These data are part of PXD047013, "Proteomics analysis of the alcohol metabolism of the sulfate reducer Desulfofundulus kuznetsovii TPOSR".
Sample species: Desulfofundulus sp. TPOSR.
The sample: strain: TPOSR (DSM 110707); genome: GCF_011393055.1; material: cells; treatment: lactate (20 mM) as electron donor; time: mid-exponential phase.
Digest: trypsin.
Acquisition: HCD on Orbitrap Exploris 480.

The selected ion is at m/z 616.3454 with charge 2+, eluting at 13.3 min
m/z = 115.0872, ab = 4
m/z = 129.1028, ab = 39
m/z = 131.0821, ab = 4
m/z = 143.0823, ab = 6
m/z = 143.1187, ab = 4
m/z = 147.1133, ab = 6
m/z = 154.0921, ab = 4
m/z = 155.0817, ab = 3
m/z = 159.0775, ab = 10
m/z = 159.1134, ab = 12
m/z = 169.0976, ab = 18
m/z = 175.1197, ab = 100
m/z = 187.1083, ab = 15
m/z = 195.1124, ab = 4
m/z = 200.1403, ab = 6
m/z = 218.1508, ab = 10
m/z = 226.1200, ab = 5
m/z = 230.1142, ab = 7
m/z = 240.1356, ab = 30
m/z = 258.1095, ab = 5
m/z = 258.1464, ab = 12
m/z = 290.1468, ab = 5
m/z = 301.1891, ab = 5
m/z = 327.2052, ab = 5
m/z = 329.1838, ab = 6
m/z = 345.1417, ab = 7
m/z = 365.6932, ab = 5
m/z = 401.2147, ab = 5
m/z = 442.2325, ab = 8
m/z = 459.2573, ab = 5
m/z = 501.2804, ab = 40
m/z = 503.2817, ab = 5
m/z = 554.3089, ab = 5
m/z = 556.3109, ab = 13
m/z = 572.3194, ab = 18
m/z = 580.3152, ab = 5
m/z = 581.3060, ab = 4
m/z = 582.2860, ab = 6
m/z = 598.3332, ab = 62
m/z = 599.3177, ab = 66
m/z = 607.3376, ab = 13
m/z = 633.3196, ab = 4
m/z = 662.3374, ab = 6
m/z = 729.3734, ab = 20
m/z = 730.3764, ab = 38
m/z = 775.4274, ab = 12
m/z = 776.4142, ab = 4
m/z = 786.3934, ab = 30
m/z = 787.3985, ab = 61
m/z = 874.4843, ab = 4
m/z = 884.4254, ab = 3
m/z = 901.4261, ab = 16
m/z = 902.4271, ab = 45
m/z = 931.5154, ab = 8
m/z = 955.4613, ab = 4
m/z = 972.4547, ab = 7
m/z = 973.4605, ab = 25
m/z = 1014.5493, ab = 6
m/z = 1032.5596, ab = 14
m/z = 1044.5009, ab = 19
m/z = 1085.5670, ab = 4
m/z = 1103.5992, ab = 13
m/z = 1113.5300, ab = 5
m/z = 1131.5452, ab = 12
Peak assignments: {"y1": 147.1133, "y2": 218.1508, "y6": 662.3374, "y7": 775.4274, "y8": 874.4843, "y9": 931.5154, "y10": 1032.5596, "y11": 1103.5992, "b2": 200.1403, "b3": 301.1891, "b10": 1014.5493, "y1-H2O": 129.1028, "y3-H2O": 329.1838}
Proposed peptide: KATGVISVEEAK
Chance of being right: 90%
Molecular formula: C53H94N14O19 | Theoretical neutral mass: 1230.6820 Da | Error: -4.6 ppm | Specificity: one end was not made by the enzyme | Residues the ladder does not order: S7-E10